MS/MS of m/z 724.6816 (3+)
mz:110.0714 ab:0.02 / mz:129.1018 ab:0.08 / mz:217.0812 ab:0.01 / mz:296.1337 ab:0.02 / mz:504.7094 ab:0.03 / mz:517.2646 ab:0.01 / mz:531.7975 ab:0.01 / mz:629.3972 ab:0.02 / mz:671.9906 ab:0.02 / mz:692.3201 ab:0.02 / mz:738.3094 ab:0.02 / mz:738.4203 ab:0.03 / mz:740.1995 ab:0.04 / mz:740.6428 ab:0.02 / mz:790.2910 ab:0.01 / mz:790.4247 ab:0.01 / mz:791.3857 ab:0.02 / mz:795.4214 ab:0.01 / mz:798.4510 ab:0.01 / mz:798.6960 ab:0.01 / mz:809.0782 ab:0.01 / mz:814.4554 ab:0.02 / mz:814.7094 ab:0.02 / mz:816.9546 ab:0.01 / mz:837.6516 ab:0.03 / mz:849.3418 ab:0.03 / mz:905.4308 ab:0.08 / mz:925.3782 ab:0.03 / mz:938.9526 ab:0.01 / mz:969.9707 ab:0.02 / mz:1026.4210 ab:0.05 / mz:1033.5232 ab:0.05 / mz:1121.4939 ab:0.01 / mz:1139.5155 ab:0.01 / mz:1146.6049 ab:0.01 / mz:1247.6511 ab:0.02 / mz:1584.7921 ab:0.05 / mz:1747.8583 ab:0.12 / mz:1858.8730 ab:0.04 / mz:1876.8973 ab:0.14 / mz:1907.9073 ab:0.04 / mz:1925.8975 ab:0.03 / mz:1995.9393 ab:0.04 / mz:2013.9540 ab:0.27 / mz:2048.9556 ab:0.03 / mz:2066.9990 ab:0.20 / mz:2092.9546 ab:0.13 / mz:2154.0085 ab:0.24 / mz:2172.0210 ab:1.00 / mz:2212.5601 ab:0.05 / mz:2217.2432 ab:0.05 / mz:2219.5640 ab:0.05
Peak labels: 692.32 is y6, 791.39 is y7, 905.43 is y8, 1033.52 is y9, 517.26 is y9 2+, 1146.60 is y10, 1247.65 is y11, 1584.79 is y14, 1747.86 is y15, 1876.90 is y16, 938.95 is y16 2+, 2013.95 is y17, 671.99 is y17 3+, 296.13 is b3, 925.38 is b8, 1026.42 is b9, 1139.52 is b10, 2067.00 is b18, 217.08 is y2-H2O, 1858.87 is y16-H2O, 1995.94 is y17-H2O, 504.71 is b9-H2O 2+, 1121.49 is b10-H2O, 2048.96 is b18-H2O, 2172.02 is prec, 110.07 is immonium H
Call: GTHEYHAETIKNVREATES - 99%
Calculated mass: 2171.0243 Da
Cleavages seen: 11 of 18
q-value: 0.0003
Observed mass: 2171.023 Da

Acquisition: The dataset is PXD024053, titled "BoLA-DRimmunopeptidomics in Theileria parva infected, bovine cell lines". The biological material was derived from Bos taurus. Cell lysis, BoLA-I depletion then BoLA-DR immunoaffinity capture (ILA-21), acid elution, RP-HPLC fractionation with odd/even pooling; nanoLC-MS/MS on PepMap C18, HCD top20 on Orbitrap Fusion Lumos or Q Exactive HF-X. The peptides were not produced by a protease digestion step.